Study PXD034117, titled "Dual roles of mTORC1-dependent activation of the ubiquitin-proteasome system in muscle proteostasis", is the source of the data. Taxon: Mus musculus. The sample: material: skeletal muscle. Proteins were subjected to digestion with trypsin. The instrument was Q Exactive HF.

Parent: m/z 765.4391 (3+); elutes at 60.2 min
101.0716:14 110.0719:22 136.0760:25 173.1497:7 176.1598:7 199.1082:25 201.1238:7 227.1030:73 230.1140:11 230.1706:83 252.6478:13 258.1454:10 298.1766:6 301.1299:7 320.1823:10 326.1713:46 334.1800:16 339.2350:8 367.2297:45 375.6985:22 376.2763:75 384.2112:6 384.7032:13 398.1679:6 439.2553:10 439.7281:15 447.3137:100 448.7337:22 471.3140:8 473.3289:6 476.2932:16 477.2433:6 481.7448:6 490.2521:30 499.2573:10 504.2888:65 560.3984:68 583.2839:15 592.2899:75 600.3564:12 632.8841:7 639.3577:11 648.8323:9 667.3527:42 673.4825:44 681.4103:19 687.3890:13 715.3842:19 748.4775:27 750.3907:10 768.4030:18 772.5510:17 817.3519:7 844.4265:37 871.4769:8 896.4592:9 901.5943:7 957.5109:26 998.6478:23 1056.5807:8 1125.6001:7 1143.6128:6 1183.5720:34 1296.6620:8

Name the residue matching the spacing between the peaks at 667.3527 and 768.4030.
Observed 101.0503, residue mass 101.0477, matched to threonine (T).

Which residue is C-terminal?
K (lysine).

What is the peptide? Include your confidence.
[TMT6plex]-HHYTQTADLPEVLLAK[TMT6plex] - almost certain

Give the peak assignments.
  447.3137 y2
  230.1706 whole tag
  592.2899 b8 2+
  376.2763 y1
  227.1030 int. PE
  560.3984 y3
  504.2888 b2
  326.1713 int. DLP
  367.2297 b1
  673.4825 y4
  667.3527 b3
  1183.5720 b8
  490.2521 b6-H2O 2+
  136.0760 Y immonium
  199.1082 int. PE-CO
  998.6478 y7
  375.6985 b4-H2O 2+
  448.7337 b5 2+
  110.0719 H immonium
  768.4030 b4
  772.5510 y5
  334.1800 b3 2+
  476.2932 a2
  439.7281 b5-H2O 2+
  583.2839 b8-H2O 2+
  101.0716 Q immonium
  384.7032 b4 2+
  252.6478 b2 2+
  639.3577 a3
  230.1140 int. TQ
  499.2573 b6 2+
  750.3907 b4-H2O
  439.2553 int. LPEV
  896.4592 b5
  648.8323 b9 2+
  1296.6620 b9
  339.2350 a1
  301.1299 int. HY
  901.5943 y6